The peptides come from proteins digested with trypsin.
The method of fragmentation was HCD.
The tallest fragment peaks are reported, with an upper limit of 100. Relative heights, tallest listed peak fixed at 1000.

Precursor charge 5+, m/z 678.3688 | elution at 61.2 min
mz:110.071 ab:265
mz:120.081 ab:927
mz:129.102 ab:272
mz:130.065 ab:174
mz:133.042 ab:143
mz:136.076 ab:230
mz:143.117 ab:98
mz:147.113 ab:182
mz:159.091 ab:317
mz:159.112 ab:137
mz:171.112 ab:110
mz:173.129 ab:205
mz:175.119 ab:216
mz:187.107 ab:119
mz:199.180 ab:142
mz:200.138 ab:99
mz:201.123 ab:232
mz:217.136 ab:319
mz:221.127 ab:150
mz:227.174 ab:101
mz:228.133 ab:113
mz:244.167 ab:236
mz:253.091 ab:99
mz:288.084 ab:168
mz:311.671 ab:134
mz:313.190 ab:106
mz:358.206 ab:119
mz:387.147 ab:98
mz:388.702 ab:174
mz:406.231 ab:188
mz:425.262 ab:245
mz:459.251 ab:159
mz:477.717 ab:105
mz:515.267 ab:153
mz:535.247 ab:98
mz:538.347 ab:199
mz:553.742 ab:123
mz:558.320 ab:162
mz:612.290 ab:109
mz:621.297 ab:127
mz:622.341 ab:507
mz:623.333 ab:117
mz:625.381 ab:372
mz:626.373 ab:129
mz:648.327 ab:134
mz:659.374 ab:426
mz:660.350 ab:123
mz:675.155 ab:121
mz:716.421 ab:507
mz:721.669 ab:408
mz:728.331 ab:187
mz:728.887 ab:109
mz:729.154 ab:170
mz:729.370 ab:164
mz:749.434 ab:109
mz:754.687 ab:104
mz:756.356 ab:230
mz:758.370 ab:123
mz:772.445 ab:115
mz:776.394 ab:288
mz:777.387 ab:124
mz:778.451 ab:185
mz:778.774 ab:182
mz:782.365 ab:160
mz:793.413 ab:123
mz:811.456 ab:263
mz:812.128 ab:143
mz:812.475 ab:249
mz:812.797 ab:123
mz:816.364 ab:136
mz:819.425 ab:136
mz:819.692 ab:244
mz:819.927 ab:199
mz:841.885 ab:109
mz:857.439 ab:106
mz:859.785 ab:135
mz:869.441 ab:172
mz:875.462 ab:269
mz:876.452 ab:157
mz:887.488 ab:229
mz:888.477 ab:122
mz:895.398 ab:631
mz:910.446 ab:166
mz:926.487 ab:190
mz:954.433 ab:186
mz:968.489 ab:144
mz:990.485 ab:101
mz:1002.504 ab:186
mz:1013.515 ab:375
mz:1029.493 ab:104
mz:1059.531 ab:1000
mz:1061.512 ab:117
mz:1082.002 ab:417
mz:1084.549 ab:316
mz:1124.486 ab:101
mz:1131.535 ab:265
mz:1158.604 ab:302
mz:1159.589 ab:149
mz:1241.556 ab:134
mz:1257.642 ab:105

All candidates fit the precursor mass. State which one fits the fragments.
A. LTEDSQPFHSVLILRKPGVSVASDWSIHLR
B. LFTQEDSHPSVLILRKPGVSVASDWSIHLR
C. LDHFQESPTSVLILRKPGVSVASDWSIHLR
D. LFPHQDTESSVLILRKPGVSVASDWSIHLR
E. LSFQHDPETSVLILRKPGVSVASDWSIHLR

E, i.e. LSFQHDPETSVLILRKPGVSVASDWSIHLR.

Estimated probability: 99%
Assigned peaks:
ion	m/z
imm(H)	110.07
imm(F)	120.08
imm(W)	159.09
a2	173.13
y1	175.12
b2	201.12
y5^2	313.19
y6^2	406.23
y3	425.26
b8^2	477.72
y4	538.35
b11-H2O^2	612.29
b11^2	621.30
b16^3	622.34
y5	625.38
y19^3	716.42
b6	728.33
y20^3	749.43
y21^3	778.45
y6	811.46
y22^3	812.13
b24^3	859.79
y24^3	887.49
y7	926.49
b8	954.43
y8	1013.52
y9	1084.55
b10-H2O	1124.49
b11	1241.56